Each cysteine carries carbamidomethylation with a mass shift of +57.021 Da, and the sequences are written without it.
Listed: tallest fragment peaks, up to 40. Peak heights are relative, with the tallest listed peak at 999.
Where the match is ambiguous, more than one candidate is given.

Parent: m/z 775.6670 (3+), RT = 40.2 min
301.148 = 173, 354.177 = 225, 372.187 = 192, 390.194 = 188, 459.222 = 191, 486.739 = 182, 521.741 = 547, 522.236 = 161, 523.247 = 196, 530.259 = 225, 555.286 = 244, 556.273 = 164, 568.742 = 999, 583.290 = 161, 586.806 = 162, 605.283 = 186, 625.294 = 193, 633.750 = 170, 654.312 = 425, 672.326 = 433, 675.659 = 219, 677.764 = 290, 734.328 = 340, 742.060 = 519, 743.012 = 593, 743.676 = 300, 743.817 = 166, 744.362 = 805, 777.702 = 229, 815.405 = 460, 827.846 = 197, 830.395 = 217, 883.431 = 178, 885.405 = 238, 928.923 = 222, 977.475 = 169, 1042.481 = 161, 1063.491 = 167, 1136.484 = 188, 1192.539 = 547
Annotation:
  301.15 b4
  354.18 b5-H2O
  372.19 b5
  390.19 y4
  459.22 b6
  521.74 y12++
  530.26 b7
  583.29 b8-H2O
  605.28 y7
  633.75 y14++
  654.31 b9-H2O
  672.33 b9
  734.33 y8
  743.01 parent-H3PO4+++
  830.40 b11
  883.43 b12-H2O
  1042.48 y12
Candidates: {"SAAAASAAAASAASGS[Phospho]PGPGEGSAGGEK": 0.80, "SAAAASAAAASAAS[Phospho]GSPGPGEGSAGGEK": 0.10}
Positional isomers that this scan does not fully resolve.
From protein: Transcription intermediary factor 1-beta (TRIM28, Q13263)
Position in protein: 4-31
Precursor neutral mass: 2323.979 Da

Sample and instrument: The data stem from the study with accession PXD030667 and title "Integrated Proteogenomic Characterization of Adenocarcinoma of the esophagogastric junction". The sample under study is from Homo sapiens. The digest was prepared with trypsin. Acquisition instrument: autoflex.